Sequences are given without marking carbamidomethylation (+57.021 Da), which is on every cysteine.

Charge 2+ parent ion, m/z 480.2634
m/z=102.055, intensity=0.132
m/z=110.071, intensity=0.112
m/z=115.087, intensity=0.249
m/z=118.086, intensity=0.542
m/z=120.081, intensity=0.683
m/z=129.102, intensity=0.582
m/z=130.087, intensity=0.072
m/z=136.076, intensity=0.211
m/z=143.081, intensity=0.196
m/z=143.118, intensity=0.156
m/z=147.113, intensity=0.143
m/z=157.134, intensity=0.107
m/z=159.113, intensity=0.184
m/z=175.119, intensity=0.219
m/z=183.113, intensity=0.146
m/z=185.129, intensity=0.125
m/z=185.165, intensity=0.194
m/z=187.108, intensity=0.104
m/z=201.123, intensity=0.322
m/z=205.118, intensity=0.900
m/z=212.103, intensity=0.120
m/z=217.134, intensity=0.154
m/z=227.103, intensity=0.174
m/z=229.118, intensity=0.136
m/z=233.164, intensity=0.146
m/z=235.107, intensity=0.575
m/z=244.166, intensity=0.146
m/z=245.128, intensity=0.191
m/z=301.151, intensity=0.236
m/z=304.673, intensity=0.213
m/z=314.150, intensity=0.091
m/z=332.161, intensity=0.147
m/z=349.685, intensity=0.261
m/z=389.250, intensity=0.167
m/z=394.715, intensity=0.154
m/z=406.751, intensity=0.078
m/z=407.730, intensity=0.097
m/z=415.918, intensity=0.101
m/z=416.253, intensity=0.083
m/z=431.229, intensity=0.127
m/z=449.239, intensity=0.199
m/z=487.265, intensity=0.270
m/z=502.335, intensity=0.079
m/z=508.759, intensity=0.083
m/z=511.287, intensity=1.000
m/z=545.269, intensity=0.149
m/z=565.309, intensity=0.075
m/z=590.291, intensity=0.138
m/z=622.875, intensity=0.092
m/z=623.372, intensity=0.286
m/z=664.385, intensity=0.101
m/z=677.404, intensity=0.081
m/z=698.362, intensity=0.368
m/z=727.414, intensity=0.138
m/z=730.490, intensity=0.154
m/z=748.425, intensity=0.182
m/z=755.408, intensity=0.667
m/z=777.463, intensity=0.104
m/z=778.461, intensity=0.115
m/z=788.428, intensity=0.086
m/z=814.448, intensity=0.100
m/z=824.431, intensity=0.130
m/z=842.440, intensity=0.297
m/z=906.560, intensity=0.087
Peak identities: 118.086 y1 +V, 205.118 y2 +S, 449.239 y4 +PF, 301.151 b3 +KGD, 511.287 b5 +PL, 304.673 b6++ +P, 755.408 b7 +F, 842.440 b8 +S, 187.108 y2-H2O, 431.229 y4-H2O, 824.431 b8-H2O, 727.414 a7, 814.448 a8, 314.150 internal PFS-H2O, 332.161 internal PFS, 120.081 imm F
Putative peptide: KGDPLPFSV, confident
Modifications: none | Calculated monoisotopic mass: 958.5124 Da | Backbone bonds with an ion: 5 of 8 | Neutral mass: 958.512 Da | Stretches of unproven order: K1-D3, P4-L5

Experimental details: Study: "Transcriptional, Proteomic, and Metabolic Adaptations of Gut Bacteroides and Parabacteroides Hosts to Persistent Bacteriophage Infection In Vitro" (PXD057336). Proteolysis was carried out with trypsin. MS/MS on Orbitrap Exploris 480, fragmentation by HCD.